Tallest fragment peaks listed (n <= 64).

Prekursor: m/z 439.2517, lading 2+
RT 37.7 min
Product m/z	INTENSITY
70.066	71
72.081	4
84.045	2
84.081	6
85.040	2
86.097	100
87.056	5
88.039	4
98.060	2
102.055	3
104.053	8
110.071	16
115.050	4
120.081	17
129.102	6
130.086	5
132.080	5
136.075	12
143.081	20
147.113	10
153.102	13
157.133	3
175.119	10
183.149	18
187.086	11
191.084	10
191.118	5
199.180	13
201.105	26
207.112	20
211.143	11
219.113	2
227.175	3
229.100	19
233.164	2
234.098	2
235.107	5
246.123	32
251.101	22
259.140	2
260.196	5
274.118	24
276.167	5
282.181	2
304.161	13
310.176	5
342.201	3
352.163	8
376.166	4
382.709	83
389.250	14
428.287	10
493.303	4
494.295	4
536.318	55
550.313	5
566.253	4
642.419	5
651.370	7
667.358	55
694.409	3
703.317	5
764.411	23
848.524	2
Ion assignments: {"70.066": "imm(P)", "86.097": "imm(L/I)", "104.053": "imm(M)", "120.081": "imm(F)", "175.119": "y1", "183.149": "a2", "201.105": "internal PM-CO", "211.143": "b2", "229.100": "internal PM", "259.140": "y2-NH3", "276.167": "y2", "376.166": "internal PMF", "382.709": "y6++", "389.250": "y3", "536.318": "y4", "667.358": "y5", "764.411": "y6"}
Candidate peptides:
1. LPMFLTR (confidence 0.99)
Mods: none
Theoretical neutral mass: 876.4891 Da
Explained intensity: 59%
Bonds covered: 6 of 6
Neutral mass: 876.489 Da
Residues the ladder does not order: none

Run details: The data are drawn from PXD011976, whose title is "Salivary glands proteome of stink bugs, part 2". The material is from Nezara viridula. Conditions of this sample: material: salivary glands; sex and stage: mature female; extract: soluble protein extract, trypsin digest. Cleavage enzyme: trypsin. The instrument in this experiment was Q Exactive Plus.